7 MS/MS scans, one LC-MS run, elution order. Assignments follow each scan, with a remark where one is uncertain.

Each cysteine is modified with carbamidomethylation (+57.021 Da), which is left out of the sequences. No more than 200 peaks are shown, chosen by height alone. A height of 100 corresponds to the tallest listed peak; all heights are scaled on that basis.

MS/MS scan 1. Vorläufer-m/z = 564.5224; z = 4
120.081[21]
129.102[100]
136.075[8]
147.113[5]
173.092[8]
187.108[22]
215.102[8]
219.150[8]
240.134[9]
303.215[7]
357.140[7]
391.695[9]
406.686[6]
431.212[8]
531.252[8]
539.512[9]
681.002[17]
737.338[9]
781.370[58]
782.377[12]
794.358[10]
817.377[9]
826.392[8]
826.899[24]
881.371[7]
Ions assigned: none
Best candidate: unidentified

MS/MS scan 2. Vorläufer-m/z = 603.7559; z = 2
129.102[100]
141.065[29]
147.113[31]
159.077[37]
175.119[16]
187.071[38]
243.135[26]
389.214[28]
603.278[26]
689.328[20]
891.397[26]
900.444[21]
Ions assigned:
129.102  y1-18
147.113  y1
159.077  a2
187.071  b2
389.214  y4
689.328  y6
891.397  y8
Best candidate: ADESDNWGANK
P(correct): 95%

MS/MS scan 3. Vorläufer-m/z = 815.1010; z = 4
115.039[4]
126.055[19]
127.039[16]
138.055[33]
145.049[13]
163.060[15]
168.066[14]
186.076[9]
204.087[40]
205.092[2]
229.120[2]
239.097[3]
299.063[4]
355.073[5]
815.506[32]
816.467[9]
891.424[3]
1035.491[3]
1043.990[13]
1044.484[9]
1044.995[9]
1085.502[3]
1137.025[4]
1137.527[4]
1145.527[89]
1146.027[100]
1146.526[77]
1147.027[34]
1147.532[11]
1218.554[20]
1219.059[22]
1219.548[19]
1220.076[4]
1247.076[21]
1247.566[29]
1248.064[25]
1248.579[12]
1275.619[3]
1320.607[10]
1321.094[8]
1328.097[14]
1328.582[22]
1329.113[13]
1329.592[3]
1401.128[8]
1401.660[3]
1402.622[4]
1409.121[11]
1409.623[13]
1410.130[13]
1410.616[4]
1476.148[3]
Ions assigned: none
Best candidate: no peptide assigned

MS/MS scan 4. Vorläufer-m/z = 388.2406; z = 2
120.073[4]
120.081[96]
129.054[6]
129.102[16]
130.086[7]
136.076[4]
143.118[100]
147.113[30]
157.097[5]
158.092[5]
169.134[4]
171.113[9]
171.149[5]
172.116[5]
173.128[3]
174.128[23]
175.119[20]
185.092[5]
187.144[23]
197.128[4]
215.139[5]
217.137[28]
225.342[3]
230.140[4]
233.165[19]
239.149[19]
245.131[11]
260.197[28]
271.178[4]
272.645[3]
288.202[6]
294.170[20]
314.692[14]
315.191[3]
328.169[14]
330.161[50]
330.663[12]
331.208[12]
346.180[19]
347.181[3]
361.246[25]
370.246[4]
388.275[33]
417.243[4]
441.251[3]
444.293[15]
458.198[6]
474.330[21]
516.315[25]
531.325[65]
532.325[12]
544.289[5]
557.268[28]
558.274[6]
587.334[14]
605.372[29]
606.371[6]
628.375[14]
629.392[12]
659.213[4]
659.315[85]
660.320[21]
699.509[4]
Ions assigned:
129.102  y1-18
130.086  y1-17
143.118  a2
147.113  y1
171.113  b2
260.197  y2
328.169  internal MLT-18
346.180  internal MLT
347.181  internal MLT isotope
361.246  y3
474.330  y4
605.372  y5
606.371  y5 isotope
Best candidate: GLMLTLK
P(correct): 85%

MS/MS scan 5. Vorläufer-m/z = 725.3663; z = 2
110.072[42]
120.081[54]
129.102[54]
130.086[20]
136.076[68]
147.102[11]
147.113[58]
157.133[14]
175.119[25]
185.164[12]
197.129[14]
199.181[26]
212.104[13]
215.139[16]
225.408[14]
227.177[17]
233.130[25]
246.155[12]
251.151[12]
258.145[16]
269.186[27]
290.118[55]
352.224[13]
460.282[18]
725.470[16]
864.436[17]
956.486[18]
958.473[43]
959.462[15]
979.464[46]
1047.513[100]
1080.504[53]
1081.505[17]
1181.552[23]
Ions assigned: none
Best candidate: not identified

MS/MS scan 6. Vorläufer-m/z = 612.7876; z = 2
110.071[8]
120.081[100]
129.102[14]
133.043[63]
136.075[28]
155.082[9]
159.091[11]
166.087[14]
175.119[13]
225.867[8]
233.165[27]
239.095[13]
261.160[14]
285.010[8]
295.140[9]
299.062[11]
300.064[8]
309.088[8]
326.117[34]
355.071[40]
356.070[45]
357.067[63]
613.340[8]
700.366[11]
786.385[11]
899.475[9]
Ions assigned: none
Best candidate: unassigned

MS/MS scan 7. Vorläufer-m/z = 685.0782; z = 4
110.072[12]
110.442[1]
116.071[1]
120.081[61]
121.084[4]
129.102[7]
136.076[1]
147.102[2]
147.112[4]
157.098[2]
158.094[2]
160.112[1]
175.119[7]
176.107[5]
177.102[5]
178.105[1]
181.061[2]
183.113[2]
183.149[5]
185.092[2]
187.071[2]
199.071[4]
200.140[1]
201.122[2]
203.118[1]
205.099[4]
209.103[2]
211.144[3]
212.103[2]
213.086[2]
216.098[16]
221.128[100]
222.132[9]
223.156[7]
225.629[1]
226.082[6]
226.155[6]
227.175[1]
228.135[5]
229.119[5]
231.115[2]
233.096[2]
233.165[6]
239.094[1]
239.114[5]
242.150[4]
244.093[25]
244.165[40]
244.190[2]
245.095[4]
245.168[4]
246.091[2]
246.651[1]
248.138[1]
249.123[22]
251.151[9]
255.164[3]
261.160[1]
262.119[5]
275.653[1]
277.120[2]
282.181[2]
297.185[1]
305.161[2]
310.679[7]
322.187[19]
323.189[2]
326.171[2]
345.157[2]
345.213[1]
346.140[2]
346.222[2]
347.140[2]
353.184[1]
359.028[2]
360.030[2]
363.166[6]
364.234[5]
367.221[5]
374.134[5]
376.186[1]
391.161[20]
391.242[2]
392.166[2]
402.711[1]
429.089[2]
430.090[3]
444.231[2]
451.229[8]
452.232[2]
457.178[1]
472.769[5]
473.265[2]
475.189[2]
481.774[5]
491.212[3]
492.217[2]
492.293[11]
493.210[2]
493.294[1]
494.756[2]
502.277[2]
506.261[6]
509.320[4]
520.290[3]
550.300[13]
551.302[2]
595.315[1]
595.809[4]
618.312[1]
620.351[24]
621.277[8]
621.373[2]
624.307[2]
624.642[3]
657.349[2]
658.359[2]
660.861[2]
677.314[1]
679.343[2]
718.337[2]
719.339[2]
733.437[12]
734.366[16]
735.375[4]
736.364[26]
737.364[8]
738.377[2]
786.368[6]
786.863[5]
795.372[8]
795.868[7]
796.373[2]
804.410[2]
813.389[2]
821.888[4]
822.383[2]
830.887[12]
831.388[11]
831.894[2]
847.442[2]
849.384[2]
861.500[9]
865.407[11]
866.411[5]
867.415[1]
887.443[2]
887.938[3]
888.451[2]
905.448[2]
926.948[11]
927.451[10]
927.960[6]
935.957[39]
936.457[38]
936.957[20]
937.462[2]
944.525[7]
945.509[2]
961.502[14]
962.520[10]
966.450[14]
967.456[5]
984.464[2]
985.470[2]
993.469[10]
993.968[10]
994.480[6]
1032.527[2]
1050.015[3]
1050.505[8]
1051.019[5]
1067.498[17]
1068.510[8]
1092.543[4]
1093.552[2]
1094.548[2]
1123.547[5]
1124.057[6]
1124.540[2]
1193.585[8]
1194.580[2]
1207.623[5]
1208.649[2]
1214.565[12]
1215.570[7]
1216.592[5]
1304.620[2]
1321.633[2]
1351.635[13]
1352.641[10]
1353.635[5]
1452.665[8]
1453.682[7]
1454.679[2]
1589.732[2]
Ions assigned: none
Best candidate: none found
A peptide near this m/z would explain some peaks: HILQQLQTMNIIDFDPK, charge 3, m/z 685.36; its peaks: y1 147.112, y2 244.165, b2 251.151, b3 364.234, b4 492.293, y4 506.261, b5 620.351, b6 733.437, b7 861.500, y8 961.502, y9 1092.543, y10 1193.585, b10 1207.623

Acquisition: The sample originates from Solanum lycopersicum. Conditions of this sample: strain: Micro-Tom; material: stamens from 10 mm floral buds. The protease used was trypsin. The experiment used Q Exactive as its mass spectrometer.